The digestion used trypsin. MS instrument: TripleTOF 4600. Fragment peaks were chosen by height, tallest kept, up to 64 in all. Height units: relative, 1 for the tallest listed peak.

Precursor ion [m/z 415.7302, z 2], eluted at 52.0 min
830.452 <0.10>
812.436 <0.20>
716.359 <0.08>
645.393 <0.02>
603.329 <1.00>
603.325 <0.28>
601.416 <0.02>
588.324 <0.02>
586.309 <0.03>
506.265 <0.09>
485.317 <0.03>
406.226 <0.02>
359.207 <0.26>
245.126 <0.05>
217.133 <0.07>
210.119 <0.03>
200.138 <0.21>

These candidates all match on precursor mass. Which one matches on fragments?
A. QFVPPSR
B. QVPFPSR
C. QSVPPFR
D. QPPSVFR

Candidate B, QVPFPSR.

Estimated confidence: high, 98%
Labelled peaks: a2 200.138, y2-NH3 245.126, y3 359.207, y4 506.265, y5-NH3 586.309, y5 603.325, precursor 830.452